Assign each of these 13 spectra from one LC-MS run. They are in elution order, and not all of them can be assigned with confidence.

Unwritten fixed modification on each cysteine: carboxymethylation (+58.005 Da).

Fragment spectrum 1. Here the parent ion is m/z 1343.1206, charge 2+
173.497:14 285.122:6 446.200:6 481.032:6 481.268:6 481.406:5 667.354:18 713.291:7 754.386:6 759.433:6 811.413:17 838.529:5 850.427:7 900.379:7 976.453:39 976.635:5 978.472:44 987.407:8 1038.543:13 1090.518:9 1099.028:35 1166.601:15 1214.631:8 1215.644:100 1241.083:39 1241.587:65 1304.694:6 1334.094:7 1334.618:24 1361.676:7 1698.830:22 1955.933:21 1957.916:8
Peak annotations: none
Call: unassigned

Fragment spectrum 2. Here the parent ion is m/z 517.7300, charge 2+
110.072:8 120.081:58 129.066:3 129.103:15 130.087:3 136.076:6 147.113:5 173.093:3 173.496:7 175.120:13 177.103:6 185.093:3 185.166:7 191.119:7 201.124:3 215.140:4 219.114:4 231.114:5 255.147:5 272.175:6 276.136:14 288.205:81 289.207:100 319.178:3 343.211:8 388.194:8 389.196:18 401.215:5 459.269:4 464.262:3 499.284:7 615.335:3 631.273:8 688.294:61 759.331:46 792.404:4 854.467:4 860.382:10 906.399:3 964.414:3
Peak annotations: none
Call: no peptide assigned

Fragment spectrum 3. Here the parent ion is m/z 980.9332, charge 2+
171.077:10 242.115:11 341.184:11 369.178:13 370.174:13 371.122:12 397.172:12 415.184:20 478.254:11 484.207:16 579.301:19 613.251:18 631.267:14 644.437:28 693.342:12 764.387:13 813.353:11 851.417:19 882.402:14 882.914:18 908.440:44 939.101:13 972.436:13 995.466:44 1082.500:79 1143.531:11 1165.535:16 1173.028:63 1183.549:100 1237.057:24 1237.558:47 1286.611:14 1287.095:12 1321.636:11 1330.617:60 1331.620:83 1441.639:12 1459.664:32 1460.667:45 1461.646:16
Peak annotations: none
Call: none found

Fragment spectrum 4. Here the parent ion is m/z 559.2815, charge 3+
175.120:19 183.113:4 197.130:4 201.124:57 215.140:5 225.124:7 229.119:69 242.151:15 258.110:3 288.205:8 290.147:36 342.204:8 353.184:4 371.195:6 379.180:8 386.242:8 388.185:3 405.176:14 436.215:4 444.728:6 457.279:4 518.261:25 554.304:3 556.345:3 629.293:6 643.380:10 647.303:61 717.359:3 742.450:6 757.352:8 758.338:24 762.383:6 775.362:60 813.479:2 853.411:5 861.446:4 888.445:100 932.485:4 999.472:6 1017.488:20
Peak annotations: none
Call: no confident match

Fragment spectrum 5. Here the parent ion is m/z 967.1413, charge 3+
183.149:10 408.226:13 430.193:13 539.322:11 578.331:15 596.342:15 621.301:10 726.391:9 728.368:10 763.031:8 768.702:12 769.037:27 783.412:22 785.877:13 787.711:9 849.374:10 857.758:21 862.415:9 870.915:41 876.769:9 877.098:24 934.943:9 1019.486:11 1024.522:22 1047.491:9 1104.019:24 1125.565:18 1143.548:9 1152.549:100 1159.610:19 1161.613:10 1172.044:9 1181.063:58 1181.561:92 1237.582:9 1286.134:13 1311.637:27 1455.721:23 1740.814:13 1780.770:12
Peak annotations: none
Call: no reliable match

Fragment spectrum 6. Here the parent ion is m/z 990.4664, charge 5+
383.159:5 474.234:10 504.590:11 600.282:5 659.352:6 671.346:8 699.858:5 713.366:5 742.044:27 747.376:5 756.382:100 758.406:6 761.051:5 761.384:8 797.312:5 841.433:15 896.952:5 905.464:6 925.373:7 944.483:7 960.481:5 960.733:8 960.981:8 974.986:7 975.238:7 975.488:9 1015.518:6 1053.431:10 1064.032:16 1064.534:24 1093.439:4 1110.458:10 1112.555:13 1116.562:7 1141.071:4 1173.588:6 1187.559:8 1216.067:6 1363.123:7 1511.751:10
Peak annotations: none
Call: unassigned

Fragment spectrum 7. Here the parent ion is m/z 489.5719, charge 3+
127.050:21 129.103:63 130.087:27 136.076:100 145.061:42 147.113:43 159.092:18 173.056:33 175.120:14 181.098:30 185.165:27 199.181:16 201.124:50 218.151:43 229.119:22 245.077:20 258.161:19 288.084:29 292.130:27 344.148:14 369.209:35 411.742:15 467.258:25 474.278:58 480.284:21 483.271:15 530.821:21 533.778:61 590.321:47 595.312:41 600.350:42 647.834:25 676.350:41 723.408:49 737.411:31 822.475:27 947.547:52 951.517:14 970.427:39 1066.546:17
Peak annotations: y1 +K = 147.113, y10 = 1066.546, y10++ = 533.778, y11++ +L = 590.321, y13++ +DG = 676.350, b3 +DDG = 288.084, y1-H2O = 129.103, y1-NH3 = 130.087, Y immonium = 136.076
Call: DDGLYVSLDASPSK
Match confidence: 40%
Other contenders: DGGKNGFMVSVPMK [5%]

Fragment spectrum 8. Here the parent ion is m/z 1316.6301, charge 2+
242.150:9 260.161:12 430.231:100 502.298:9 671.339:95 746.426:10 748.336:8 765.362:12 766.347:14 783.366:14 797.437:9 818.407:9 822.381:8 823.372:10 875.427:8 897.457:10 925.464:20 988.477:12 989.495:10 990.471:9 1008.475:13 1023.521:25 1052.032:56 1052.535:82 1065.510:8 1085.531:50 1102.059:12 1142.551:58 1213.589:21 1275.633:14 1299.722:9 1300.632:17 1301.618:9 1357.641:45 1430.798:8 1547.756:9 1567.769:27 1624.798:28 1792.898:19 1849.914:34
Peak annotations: none
Call: unknown

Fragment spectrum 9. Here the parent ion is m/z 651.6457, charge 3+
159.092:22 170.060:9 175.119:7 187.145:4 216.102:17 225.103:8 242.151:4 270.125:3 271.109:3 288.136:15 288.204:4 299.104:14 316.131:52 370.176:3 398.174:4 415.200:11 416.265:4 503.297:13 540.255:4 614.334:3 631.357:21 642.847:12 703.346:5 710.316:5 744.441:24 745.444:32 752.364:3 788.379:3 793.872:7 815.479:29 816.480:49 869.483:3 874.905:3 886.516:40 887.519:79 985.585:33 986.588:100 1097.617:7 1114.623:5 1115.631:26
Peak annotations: none
Call: unassigned
Seems to contain ions of: WEVAALQSQLR, charge 2, m/z 650.85; its peaks: y1 = 175.119, y2 = 288.204, b2 = 316.131, b3 = 415.200, y4 = 503.297, y5 = 631.357, y6 = 744.441, y8 = 886.516, y9 = 985.585, y10 = 1114.623

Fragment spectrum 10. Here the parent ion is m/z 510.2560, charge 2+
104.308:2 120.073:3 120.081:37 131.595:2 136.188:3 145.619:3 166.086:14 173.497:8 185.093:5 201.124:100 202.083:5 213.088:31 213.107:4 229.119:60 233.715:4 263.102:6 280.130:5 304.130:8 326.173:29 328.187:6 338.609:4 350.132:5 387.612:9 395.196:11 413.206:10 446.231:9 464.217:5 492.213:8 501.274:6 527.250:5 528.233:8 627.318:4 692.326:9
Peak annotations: none
Call: none found

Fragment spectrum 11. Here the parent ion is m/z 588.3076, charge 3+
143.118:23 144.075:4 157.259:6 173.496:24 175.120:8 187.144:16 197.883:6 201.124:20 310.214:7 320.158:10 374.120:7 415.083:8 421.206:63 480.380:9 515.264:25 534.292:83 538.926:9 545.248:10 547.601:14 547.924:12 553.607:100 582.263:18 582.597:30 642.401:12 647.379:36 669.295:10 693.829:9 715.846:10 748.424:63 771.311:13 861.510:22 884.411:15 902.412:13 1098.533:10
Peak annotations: none
Call: unidentified

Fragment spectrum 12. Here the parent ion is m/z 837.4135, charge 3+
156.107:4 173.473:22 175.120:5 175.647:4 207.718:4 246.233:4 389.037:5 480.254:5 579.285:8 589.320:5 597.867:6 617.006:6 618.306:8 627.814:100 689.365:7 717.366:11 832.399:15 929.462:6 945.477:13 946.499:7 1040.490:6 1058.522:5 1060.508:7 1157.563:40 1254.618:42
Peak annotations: y1 +R = 175.120, y4 +EWQ = 618.306, y5 +V = 717.366, y6 +D = 832.399, y7 +I = 945.477, y8 +D = 1060.508, y9 +P = 1157.563, y9++ = 579.285, y10 +P = 1254.618, y10++ = 627.814, b6 = 689.365, b9 +VTG = 946.499
Call: VTLTCLVTGFYPPDIDVEWQR
Match confidence: 75%
Other contenders: LSVTCLITGFYPPDIDVEWQR [20%]

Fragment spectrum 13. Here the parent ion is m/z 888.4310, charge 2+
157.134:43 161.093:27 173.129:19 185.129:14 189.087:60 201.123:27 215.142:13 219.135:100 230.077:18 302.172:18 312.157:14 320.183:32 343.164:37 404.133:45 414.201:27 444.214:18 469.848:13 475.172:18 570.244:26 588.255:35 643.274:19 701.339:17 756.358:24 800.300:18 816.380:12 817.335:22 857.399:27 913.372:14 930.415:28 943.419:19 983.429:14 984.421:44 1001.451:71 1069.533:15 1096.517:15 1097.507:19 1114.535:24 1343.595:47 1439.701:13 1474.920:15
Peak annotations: none
Call: no reliable match

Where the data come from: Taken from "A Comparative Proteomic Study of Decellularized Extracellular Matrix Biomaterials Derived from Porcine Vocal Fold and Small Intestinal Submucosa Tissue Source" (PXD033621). The sample was taken from Sus scrofa. The sample: material: vocal fold; treatment: decellularized. The protease used was trypsin. Instrument = Orbitrap Fusion.